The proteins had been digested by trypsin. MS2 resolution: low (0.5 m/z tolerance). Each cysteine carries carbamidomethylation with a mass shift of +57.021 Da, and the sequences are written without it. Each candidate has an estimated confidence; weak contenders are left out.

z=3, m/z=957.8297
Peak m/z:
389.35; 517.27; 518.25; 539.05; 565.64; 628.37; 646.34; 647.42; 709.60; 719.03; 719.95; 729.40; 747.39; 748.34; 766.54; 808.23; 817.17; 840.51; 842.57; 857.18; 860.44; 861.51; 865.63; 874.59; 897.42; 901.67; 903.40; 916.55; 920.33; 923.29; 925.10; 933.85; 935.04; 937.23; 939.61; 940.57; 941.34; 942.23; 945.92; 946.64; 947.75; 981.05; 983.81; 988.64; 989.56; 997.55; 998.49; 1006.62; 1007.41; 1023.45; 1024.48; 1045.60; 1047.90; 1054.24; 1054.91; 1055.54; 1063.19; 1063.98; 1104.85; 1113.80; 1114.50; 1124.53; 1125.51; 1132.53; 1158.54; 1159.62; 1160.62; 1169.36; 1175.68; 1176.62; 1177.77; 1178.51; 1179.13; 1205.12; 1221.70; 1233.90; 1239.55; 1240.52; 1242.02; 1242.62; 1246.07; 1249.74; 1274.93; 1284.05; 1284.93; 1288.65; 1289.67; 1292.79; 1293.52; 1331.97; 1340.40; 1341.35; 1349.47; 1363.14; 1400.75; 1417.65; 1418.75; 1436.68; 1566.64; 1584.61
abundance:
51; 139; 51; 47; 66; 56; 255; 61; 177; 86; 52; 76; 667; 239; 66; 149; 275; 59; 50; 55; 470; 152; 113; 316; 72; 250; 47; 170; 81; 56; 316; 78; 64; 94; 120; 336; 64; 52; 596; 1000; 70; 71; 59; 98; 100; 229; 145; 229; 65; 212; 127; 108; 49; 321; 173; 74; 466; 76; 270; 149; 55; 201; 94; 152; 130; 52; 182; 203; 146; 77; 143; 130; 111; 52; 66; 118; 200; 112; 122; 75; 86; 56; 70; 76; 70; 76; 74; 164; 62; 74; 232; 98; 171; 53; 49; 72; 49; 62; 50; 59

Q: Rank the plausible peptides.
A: QNILLHLDEVLENTDTYITEQTLR
P(correct): 0.99
Not ruled out: none close

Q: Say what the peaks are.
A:
* 517.27 = y4+
* 518.25 = y4+ isotope
* 628.37 = y5-H2O+
* 646.34 = y5+
* 647.42 = y5+ isotope
* 709.60 = b12++
* 719.03 = y12-H2O++
* 729.40 = y6-H2O+
* 747.39 = y6+
* 748.34 = y6+ isotope
* 766.54 = b13++
* 817.17 = b14++
* 860.44 = y7+
* 861.51 = y7+ isotope
* 865.63 = b15-H2O++
* 874.59 = b15++
* 925.10 = b16++
* 997.55 = b17-H2O++
* 1006.62 = b17++
* 1023.45 = y8+
* 1024.48 = y8+ isotope
* 1054.24 = b18-H2O++
* 1063.19 = b18++
* 1113.80 = b19++
* 1124.53 = y9+
* 1125.51 = y9+ isotope
* 1158.54 = b10-NH3+
* 1159.62 = b10-NH3+ isotope
* 1175.68 = b10+
* 1176.62 = b10+ isotope
* 1178.51 = b20++
* 1239.55 = y10+
* 1240.52 = y10+ isotope
* 1242.02 = b21++
* 1288.65 = b11+
* 1289.67 = b11+ isotope
* 1292.79 = b22++
* 1349.47 = b23++
* 1417.65 = b12+
* 1418.75 = b12+ isotope
* 1436.68 = y12-H2O+
* 1566.64 = y13-NH3+

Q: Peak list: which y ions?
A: y4, y5, y6, y7, y8, y9 and y10.